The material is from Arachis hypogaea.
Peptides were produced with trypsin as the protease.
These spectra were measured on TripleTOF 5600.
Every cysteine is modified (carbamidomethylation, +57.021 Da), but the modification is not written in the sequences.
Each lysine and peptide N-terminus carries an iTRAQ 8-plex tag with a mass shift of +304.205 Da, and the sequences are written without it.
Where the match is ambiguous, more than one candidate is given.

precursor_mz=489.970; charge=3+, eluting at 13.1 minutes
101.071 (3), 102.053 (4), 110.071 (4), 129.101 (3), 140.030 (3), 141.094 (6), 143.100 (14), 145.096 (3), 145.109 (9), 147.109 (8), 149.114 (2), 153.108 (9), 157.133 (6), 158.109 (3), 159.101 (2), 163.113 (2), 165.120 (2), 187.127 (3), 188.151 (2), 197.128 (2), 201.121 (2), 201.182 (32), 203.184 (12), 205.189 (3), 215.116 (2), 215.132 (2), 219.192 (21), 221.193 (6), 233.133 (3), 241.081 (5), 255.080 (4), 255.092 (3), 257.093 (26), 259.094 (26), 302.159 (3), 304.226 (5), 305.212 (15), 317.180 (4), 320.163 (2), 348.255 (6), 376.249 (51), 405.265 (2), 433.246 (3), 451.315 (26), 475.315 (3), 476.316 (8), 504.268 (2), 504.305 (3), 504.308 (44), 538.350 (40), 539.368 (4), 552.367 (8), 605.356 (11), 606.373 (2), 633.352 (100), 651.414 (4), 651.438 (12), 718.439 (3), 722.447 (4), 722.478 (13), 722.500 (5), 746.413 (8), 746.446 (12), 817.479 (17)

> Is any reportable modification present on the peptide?
No, none.

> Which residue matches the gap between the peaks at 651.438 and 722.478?
Peak-to-peak difference 71.040; matches alanine (A), residue mass 71.037.

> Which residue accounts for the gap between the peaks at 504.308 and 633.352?
gap=129.044; residue=glutamate (E); residue mass=129.043

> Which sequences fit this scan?
AQEIALSK
Estimated confidence: 99%

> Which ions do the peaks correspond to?
* 101.071 = Imm-Q
* 305.212 = cleaved tag
* 348.255 = a1
* 376.249 = b1
* 451.315 = y1
* 476.316 = a2
* 504.308 = b2
* 538.350 = y2
* 605.356 = a3
* 633.352 = b3
* 651.438 = y3
* 718.439 = a4
* 722.478 = y4
* 746.446 = b4
* 817.479 = b5

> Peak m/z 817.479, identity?
At m/z 817.479: b5, corresponding to the first 5 residues (AQEIA), charge 1+.